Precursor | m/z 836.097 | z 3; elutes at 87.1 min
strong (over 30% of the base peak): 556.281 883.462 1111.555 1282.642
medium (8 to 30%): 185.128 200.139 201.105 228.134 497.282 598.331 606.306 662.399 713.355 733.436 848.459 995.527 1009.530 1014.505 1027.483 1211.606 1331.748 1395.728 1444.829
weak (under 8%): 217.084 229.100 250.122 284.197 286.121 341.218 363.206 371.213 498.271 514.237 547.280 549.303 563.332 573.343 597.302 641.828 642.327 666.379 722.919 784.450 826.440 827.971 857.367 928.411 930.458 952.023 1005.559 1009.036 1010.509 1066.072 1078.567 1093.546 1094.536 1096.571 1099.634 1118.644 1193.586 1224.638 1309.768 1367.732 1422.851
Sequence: AIVAAHVADFTDALPMGLDTPAGPR
P(correct): 99%
Not ruled out: nothing close
Mods: none; Formula: C111H176N30O34S; Backbone bonds with an ion: 17 of 24; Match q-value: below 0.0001; From protein: ABC transporter related protein (Pden_0730, A1AZZ8); Organism: Paracoccus denitrificans; Precursor neutral mass: 2505.269 Da; Residues whose order the peaks leave open: A1-I2, A4-H6, P21-R25
Fragment ions:
  185.13 b(2)
  201.11 PM-CO internal
  217.08 TD internal
  229.10 PM internal
  284.20 b(3)
  286.12 PMG internal
  497.28 y(5)
  498.27 b(10)^2
  547.28 y(11)-H2O^2
  556.28 y(11)^2
  563.33 b(6)
  597.30 b(12)-H2O^2
  598.33 y(6)
  606.31 b(12)^2
  641.83 b(13)^2
  642.33 b(13)^2 isotope
  662.40 b(7)
  713.36 y(7)
  733.44 b(8)
  826.44 y(8)
  848.46 b(9)
  883.46 y(9)
  995.53 b(10)
  1014.51 y(10)
  1078.57 b(11)-H2O
  1093.55 y(11)-H2O
  1094.54 y(11)-NH3
  1096.57 b(11)
  1111.56 y(11)
  1193.59 b(12)-H2O
  1211.61 b(12)
  1224.64 y(12)
  1282.64 b(13)
  1367.73 a(14)
  1395.73 b(14)

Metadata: The sample analysed here came from Paracoccus denitrificans SD1. For digestion, trypsin was used. Fragment spectra were generated by HCD and measured on Orbitrap Exploris 480.